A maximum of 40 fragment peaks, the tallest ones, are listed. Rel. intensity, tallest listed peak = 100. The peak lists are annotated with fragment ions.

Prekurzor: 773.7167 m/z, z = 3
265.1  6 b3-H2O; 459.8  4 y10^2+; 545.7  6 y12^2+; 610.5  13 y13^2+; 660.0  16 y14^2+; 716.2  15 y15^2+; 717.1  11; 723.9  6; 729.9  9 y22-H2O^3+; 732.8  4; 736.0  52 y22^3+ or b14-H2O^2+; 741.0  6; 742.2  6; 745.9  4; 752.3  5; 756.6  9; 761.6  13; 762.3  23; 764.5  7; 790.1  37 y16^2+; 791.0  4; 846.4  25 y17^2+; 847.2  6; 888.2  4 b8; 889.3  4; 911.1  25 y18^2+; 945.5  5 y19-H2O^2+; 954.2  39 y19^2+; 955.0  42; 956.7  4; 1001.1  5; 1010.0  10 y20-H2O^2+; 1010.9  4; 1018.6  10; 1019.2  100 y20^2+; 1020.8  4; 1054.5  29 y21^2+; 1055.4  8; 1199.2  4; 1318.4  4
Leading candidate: NPAESELFIVEGDSAGGSAKQGR
Estimated confidence: 0.99
Lower-ranked matches: nothing close
PTMs: none; Error: +6.2 ppm; Bonds covered: 11 of 22; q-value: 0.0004; From protein: DNA gyrase subunit B (gyrB, A0A2T5IIJ3); Protein positions: 425-447; Organism: Trichococcus patagoniensis; Order not shown by the fragments: N1-P2, G12-D13, S14-R23

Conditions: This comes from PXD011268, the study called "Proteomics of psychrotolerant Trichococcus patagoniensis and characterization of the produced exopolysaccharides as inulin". Sample: Trichococcus patagoniensis. Experimental condition: strain: DSM 18806T; material: cells; treatment: growth at 0 °C; extract: French press lysate, in-gel tryptic digest; fraction: gel slice b. The digestion used trypsin. Instrument used: LTQ Orbitrap. Fragmentation used: CID. Fragment m/z values are accurate only to about 0.5.